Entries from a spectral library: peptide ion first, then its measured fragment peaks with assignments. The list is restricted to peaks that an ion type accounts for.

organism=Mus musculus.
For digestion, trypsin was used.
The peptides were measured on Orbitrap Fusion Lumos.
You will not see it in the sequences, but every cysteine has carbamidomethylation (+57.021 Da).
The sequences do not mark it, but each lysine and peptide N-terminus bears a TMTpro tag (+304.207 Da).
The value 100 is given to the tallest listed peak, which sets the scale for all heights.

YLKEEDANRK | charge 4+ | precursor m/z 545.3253
305.216 83 cleaved tag
396.756 100 y4²⁺
451.322 61 y1
468.280 62 b1
507.339 31 b3²⁺
581.366 20 b2
636.382 47 b5²⁺
693.895 51 b6²⁺
Certainty: 99%

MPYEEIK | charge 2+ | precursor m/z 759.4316
136.076 13 imm. Y
305.215 76 cleaved tag
390.168 17 internal PYE
408.261 49 a1
436.258 100 b1
451.324 64 y1
519.212 23 internal PYEE
564.407 30 y2
693.452 14 y3
696.375 12 b3
822.484 19 y4
825.423 18 b4
954.467 20 b5
1082.608 39 y6
Certainty: 99%